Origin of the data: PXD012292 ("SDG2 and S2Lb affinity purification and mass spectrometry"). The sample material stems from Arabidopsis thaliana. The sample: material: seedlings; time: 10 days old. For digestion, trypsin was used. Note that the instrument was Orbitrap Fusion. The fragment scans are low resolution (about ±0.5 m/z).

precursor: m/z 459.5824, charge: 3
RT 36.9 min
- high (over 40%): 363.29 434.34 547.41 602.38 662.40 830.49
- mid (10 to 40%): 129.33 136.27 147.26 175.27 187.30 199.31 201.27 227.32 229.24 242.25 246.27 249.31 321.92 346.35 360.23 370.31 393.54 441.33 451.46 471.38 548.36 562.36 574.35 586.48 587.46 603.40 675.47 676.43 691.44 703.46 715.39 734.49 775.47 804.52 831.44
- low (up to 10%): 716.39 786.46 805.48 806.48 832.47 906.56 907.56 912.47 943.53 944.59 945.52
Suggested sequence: RNVTMLDIASTR
Assignment confidence: high
Lower-ranked matches: none close
PTMs: none; Matched intensity: 53%; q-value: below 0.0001
Fragment assignments: y(1) (175.27) | y(3) (363.29) | y(4) (434.34) | y(5) (547.41) | y(6) (662.40) | y(7) (775.47) | y(8) (906.56) | b(2)^2 (136.27) | b(3) (370.31) | b(4) (471.38) | b(5) (602.38) | b(6) (715.39) | b(7) (830.49) | b(8) (943.53) | a(5) (574.35) | y(5) 13C (548.36) | b(5) 13C (603.40) | b(6) 13C (716.39) | b(7) 13C (831.44) | y(8) 13C (907.56) | b(8) 13C (944.59)